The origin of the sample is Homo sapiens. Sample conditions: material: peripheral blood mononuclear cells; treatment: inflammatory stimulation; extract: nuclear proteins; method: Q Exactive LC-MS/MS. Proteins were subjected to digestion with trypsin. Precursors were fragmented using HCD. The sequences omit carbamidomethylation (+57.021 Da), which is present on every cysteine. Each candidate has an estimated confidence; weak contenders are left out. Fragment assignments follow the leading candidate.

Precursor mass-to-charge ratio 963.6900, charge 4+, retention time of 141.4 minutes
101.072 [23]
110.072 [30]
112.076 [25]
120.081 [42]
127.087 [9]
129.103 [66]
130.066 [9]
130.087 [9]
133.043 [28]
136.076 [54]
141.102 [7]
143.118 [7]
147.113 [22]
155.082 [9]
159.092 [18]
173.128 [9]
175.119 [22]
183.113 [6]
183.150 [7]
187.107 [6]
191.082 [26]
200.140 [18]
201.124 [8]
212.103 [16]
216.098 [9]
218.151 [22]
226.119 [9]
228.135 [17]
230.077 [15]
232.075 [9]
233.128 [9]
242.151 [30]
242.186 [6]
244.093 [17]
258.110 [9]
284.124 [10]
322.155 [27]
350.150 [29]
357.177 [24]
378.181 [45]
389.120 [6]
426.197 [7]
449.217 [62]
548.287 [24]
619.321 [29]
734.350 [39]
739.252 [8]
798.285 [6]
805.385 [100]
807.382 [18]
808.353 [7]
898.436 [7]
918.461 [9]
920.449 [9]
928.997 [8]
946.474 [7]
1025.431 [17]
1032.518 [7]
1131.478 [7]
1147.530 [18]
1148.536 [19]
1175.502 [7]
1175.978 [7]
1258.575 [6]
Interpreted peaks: {"y1 +K": 147.11, "y2 +A": 218.15, "y3 +C": 378.18, "y4 +A": 449.22, "y5 +V": 548.29, "y6 +A": 619.32, "y7 +D": 734.35, "y8 +A": 805.39, "y9 +I": 918.46, "y10 +N": 1032.52, "y11 +D": 1147.53, "b2 +YW": 350.15, "b5 +CND": 739.25, "b21^2": 1175.50, "y1-H2O": 129.10, "y1-NH3": 130.09, "y2-H2O": 200.14, "y2-NH3": 201.12, "y12-NH3": 1258.58, "b20-NH3^2": 1131.48, "a2": 322.16, "internal PG-CO": 127.09, "internal PG": 155.08, "internal QD-CO": 216.10, "internal PGA": 226.12, "internal NI": 228.14, "internal ND": 230.08, "internal AC": 232.08, "internal LQ": 242.15, "internal QD": 244.09, "internal ADA": 258.11, "internal LQD": 357.18, "Imm-Q": 101.07, "Imm-H": 110.07, "Imm-C(cam)": 133.04, "Imm-Y": 136.08, "Imm-W": 159.09, "y11 iso1": 1148.54}
ID: YWCNDGKTPGAVNACHLSCSALLQDNIADAVACAK selected as M+1
Posterior probability: 0.65
Not ruled out: YWCNDGKTPGAVN[Deamidated]ACHLSCSALLQDNIADAVACAK, probability 0.15; YWCNDGKTPGAVNACHLSCSALLQ[Deamidated]DNIADAVACAK, probability 0.05
Source protein: Lysozyme C (LYZ, P61626)
Position in protein: 81-115
Species: Homo sapiens
Observed mass: 3850.731 Da (M+1 peak)